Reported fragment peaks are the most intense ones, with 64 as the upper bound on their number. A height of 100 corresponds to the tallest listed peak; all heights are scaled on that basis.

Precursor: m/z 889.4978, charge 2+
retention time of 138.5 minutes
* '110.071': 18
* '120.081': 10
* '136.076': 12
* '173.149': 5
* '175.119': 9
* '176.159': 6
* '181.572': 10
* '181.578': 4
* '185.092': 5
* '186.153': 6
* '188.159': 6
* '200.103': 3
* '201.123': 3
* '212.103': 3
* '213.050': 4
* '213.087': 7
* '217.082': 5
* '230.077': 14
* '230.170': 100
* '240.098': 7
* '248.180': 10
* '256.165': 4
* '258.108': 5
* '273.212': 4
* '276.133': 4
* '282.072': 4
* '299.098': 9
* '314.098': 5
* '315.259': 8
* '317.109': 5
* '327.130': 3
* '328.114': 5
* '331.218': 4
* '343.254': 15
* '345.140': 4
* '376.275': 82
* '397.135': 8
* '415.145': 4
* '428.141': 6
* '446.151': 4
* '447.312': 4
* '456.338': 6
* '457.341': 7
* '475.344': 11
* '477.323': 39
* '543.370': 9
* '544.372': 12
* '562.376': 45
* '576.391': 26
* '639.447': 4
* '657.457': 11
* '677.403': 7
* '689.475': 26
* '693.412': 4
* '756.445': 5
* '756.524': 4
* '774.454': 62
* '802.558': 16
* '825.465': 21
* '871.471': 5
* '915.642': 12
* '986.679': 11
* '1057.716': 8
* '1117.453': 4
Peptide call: NDSEQFAALLLVTK(tmt)
Reliability: near certain
Alternative assignments: none close
Theoretical neutral mass: 1776.9825 Da; Cleavages seen: 11 of 13; Protein's organism: Mus musculus; Measured neutral mass: 1776.981 Da; Residues whose order the peaks leave open: N1-D2, Q5-F6
Assigned peaks:
120.081: imm F
213.050: b2-NH3
230.077: b2
230.170: tag ion
256.165: internal AAL
299.098: b3-H2O
317.109: b3
327.130: internal SEQ-H2O
345.140: internal SEQ
376.275: y1
428.141: b4-H2O
446.151: b4
477.323: y2
576.391: y3
689.475: y4
802.558: y5
915.642: y6
986.679: y7
1057.716: y8

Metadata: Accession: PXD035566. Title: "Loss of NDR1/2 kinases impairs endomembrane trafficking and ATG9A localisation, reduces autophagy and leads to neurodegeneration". Taxon: Mus musculus. The sample: strain: C57BL/6J background; material: hippocampus; time: postnatal day 20; extract: total proteome (phospho-enrichment flow-through), high-pH reversed-phase fraction; tmt mix: 5 control and 5 Ndr1/2 double knockout hippocampi; fraction: high-pH fraction 4. The peptides come from proteins digested with trypsin. MS2 spectra: HCD, acquired on Orbitrap Eclipse.